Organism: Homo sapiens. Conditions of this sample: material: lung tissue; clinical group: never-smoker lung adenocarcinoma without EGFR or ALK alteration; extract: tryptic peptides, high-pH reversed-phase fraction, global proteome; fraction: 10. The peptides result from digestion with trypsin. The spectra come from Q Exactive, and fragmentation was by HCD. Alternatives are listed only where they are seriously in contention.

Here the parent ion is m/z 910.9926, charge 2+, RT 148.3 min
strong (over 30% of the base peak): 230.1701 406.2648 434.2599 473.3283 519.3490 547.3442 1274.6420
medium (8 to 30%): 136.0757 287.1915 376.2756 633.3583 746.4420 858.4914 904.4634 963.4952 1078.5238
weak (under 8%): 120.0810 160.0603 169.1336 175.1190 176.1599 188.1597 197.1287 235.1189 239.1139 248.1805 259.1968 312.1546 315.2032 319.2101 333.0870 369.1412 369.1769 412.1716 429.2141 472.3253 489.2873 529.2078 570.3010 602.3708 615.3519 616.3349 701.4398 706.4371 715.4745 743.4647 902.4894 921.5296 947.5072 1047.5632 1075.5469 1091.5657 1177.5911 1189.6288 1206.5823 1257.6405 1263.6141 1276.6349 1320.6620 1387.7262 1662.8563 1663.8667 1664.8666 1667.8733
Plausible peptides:
* [TMT6plex]-GFIPVDGC[Carbamidomethyl]IC[Carbamidomethyl]PK[TMT6plex]: 99%
Cleavages seen: 10 of 11
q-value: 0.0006
Protein's organism: Homo sapiens
Peptide ends: one end was not made by the enzyme
Residues the ladder does not order: G7-C8
Marked peaks:
120.0810	imm(F)
169.1336	int(PV-CO)
197.1287	int(PV)
230.1701	tag ion
259.1968	a1
287.1915	b1
312.1546	int(PVD)
333.0870	int(DGC[Carbamidomethyl])
369.1769	int(PVDG)
376.2756	y1
406.2648	a2
434.2599	b2
473.3283	y2
519.3490	a3
529.2078	int(PVDGC[Carbamidomethyl])
547.3442	b3
615.3519	y3-H2O
616.3349	y3-NH3
633.3583	y3
715.4745	a5
743.4647	b5
746.4420	y4
858.4914	b6
963.4952	y6
1075.5469	b8
1078.5238	y7
1177.5911	y8
1274.6420	y9
1387.7262	y10